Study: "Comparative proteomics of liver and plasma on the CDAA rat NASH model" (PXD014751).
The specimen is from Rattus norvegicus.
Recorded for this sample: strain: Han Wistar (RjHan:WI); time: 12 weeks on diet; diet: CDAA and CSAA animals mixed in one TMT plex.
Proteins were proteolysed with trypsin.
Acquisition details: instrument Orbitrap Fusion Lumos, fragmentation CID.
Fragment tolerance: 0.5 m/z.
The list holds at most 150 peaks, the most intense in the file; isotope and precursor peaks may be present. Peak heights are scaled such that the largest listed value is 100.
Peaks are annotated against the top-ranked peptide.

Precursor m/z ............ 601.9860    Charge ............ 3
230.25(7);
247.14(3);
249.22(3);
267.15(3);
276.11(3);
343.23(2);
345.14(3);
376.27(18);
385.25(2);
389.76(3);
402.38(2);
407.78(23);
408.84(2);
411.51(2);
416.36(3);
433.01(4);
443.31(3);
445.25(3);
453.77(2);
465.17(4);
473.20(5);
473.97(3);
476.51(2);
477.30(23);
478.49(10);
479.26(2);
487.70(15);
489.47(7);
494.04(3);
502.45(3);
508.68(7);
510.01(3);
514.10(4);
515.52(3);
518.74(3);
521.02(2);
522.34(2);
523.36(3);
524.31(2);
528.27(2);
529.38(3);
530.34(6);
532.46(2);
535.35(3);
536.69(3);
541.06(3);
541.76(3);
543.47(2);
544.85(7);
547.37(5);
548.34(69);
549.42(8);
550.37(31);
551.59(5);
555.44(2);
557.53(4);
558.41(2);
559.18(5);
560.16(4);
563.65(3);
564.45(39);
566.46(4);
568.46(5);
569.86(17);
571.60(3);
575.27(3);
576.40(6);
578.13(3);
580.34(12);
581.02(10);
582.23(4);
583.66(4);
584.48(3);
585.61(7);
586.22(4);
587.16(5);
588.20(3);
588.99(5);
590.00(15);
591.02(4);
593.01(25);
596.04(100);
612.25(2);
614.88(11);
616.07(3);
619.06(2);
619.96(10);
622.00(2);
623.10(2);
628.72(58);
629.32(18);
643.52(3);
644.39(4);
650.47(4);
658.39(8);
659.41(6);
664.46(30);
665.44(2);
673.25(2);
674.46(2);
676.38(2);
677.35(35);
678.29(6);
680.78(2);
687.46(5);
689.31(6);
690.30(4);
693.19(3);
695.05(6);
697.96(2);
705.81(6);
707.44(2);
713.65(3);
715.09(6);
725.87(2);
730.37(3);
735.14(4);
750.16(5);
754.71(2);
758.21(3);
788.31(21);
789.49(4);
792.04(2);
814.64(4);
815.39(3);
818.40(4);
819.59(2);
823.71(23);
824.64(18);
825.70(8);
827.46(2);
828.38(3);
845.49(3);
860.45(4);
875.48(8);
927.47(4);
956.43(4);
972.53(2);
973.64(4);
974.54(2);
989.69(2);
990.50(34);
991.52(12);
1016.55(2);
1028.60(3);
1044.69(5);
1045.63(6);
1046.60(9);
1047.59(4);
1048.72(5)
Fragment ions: 376.27 y1 +K[TMT6plex] | 477.30 y2 +T | 548.34 y3 +A | 677.35 y4 +E | 407.78 y5 2+ +H | 1016.55 y7 +SD | 614.88 y9 2+ +IV | 689.31 b3 +[TMT6plex]-WC[Carbamidomethyl]I | 788.31 b4 +V | 875.48 b5 +S | 990.50 b6 +D | 564.45 b7 2+ +H | 628.72 b8 2+ +E | 664.46 b9 2+ +A | 619.96 b8-H2O 2+ | 596.04 prec-H2O 3+ | 478.49 y2 13C | 549.42 y3 13C | 678.29 y4 13C | 789.49 b4 13C | 991.52 b6 13C
First choice: [TMT6plex]-WC[Carbamidomethyl]IVSDHEATK[TMT6plex] [very strong, 99%]
Chemical formula: C74[13C]8H128N18[15N]2O23S | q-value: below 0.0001 | Observed mass: 1802.936 Da | Order not shown by the fragments: W1-C2